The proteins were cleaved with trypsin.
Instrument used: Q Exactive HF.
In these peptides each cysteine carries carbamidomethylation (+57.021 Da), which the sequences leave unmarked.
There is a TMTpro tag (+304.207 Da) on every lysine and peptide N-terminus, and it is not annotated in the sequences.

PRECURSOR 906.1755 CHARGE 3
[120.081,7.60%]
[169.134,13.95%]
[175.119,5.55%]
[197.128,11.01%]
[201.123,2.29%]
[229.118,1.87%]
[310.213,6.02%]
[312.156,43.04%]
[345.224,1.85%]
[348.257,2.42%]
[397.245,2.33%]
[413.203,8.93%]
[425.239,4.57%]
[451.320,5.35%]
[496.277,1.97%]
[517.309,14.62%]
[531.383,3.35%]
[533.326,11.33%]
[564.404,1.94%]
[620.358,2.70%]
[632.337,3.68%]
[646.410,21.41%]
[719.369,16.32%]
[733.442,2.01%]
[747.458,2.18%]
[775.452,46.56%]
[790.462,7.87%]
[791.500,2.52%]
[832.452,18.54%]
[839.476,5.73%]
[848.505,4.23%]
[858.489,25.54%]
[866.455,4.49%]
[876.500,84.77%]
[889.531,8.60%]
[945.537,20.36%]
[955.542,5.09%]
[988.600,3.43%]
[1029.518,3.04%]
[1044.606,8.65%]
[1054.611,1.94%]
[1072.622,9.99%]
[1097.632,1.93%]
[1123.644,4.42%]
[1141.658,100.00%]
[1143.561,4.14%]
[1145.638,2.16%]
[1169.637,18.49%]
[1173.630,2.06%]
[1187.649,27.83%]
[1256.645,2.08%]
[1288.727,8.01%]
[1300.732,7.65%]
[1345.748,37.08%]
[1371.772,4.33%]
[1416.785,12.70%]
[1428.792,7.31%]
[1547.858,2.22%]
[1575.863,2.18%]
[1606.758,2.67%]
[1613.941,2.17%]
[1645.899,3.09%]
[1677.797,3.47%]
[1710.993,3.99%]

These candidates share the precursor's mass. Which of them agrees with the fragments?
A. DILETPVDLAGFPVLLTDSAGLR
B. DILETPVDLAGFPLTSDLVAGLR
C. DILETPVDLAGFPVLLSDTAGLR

C, which is DILETPVDLAGFPVLLSDTAGLR. Counting the matched b and y ions gives 20 for A, 17 for B and 22 for C.

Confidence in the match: very strong, 99%
Fragment assignments: 120.081: imm(F) | 169.134: int PV-CO | 175.119: y1+ | 197.128: int PV | 201.123: int LS | 229.118: int DL | 310.213: int PVL | 312.156: int PVD | 345.224: y3+ | 413.203: int TPVD | 425.239: int PVDL | 496.277: int PVDLA | 517.309: y5+ | 533.326: b2+ | 632.337: y6+ | 646.410: b3+ | 719.369: y7+ | 747.458: a4+ | 775.452: b4+ | 832.452: y8+ | 848.505: a5+ | 858.489: b5-H2O+ | 876.500: b5+ | 945.537: y9+ | 955.542: b6-H2O+ | 1044.606: y10+ | 1054.611: b7-H2O+ | 1072.622: b7+ | 1123.644: y11-H2O+ | 1141.658: y11+ | 1169.637: b8-H2O+ | 1187.649: b8+ | 1288.727: y12+ | 1300.732: b9+ | 1345.748: y13+ | 1371.772: b10+ | 1416.785: y14+ | 1428.792: b11+ | 1547.858: a12+ | 1575.863: b12+